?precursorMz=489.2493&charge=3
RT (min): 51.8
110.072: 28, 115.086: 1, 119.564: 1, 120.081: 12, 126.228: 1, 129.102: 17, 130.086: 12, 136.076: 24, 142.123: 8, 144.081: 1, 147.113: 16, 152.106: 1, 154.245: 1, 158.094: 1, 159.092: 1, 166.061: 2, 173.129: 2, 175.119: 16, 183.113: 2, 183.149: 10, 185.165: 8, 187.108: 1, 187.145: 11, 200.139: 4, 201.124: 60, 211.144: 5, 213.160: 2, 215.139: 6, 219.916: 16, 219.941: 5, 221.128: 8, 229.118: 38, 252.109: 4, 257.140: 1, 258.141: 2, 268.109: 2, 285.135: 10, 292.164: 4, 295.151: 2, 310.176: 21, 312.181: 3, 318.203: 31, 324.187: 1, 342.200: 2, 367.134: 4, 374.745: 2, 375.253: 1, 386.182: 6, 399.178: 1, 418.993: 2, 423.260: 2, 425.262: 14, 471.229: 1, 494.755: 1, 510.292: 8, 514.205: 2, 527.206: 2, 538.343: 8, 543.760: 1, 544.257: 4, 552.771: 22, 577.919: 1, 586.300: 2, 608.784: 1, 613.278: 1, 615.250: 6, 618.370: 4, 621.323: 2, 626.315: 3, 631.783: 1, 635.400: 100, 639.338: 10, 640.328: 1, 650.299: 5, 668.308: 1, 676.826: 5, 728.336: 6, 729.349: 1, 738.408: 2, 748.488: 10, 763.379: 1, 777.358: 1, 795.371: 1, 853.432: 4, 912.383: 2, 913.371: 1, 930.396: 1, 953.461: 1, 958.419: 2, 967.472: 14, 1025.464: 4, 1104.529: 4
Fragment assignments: 147.113 = y1 +K | 310.176 = y2 +Y | 423.260 = y3 +L | 510.292 = y4 +S | 639.338 = y5 +E | 738.408 = y6 +V | 853.432 = y7 +D | 967.472 = y8 +N | 1104.529 = y9 +H | 552.771 = y9²⁺ | 676.826 = y11²⁺ +TF | 215.139 = b2 +IT | 728.336 = b6 | 129.102 = y1-H2O | 130.086 = y1-NH3 | 292.164 = y2-H2O | 621.323 = y5-H2O | 543.760 = y9-H2O²⁺ | 544.257 = y9-NH3²⁺ | 668.308 = y11-NH3²⁺ | 1025.464 = b9-H2O | 187.145 = a2 | 367.134 = int(HND) | 386.182 = int(TFH) | 399.178 = int(FHN) | 514.205 = int(FHND) | 110.072 = imm. H | 120.081 = imm. F | 136.076 = imm. Y
Hits:
#1 ITFHNDVESLYK (prob. 99%)
PTMs: none; Formula: C67H100N16O21; Calculated monoisotopic mass: 1464.7249 Da; Precursor error: +0.8 ppm; Intensity explained: 37%; Bonds covered: 11 of 11; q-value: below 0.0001; Neutral mass: 1464.726 Da; Order not shown by the fragments: none

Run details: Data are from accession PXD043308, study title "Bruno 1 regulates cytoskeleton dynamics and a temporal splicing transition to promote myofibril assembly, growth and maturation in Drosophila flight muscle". In terms of species, the sample is from Drosophila melanogaster. Digestion was done with trypsin. Fragmentation was carried out by HCD, with Q Exactive HF as the instrument.